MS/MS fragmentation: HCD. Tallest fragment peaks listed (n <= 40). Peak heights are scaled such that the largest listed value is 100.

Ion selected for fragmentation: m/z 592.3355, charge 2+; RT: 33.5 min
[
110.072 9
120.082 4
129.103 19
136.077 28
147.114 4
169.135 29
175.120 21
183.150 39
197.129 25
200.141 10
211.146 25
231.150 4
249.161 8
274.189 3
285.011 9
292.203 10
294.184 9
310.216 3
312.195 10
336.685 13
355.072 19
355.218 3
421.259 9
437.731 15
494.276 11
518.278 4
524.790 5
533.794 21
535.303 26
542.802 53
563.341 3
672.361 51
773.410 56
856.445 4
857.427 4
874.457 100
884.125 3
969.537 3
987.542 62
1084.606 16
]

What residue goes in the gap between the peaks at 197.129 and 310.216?
The separation is 113.087, consistent with leucine or isoleucine (L/I) at residue mass 113.084.

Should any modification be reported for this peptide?
No modifications to list.

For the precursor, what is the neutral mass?
1182.656 Da, from (m/z − 1.00728) × 2.

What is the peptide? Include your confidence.
1. VPLTTHNFVR, almost certain, 99%

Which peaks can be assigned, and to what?
Imm-H 110.07, Imm-F 120.08, a2 169.14, y1 175.12, internal PL-CO 183.15, b2 197.13, internal PL 211.15, y2 274.19, b3-H2O 292.20, internal PLT-H2O 294.18, b3 310.22, internal PLT 312.20, y5++ 336.69, y3 421.26, y7++ 437.73, y8++ 494.28, y4-NH3 518.28, y9-H2O++ 533.79, y4 535.30, y9++ 542.80, y5 672.36, y6 773.41, y7-H2O 856.45, y7-NH3 857.43, y7 874.46, y8-H2O 969.54, y8 987.54, y9 1084.61

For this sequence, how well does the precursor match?
Since the calculated m/z is 592.3327, the error works out to +4.6 ppm.

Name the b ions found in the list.
b2 and b3.

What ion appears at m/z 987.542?
The peak at m/z 987.542 comes from y8, that is, the last 8 residues (LTTHNFVR), charge 1+.